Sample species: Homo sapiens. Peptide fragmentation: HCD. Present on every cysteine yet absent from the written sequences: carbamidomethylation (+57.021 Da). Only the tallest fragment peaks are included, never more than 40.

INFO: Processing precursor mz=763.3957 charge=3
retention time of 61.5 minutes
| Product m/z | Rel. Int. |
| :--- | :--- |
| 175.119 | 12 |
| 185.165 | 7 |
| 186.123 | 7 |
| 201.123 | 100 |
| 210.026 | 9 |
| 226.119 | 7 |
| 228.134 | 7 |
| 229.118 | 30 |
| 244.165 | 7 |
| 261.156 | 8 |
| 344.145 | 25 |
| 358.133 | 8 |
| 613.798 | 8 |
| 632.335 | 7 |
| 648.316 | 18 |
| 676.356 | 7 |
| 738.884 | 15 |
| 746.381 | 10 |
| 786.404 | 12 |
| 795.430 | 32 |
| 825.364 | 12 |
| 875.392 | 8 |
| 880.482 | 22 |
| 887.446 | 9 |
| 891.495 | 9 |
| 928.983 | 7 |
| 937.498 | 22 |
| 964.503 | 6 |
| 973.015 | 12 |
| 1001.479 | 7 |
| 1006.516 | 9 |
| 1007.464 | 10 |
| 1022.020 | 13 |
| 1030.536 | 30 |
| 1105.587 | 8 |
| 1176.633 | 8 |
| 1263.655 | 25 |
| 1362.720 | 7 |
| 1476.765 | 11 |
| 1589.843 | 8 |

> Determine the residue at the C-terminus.
Lysine, K.

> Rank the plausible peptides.
DIDANGILNVSAVDKSTGKENK (0.99)

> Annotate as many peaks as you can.
mz,ion
261.16,y2 +NK
676.36,y6
891.50,y8 +KS
1006.52,y9 +D
1105.59,y10 +V
1176.63,y11 +A
1263.66,y12 +S
632.34,y12 2+
1362.72,y13 +V
1476.77,y14 +N
738.88,y14 2+
1589.84,y15 +L
795.43,y15 2+
880.48,y17 2+ +GI
937.50,y18 2+ +N
973.02,y19 2+ +A
1030.54,y20 2+ +D
229.12,b2 +DI
344.15,b3 +D
928.98,y18-NH3 2+
964.50,y19-NH3 2+
1022.02,y20-NH3 2+
201.12,a2
186.12,int(GK)
228.13,int(LN)
358.13,int(DANG)

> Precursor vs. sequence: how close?
That is an error of -0.1 ppm, since the calculated m/z is 763.3958.

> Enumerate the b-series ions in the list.
b2 and b3.

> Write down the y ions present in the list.
y2, y6, y8, y9, y10, y11, y12, y13, y14, y15, y17, y18, y19 and y20.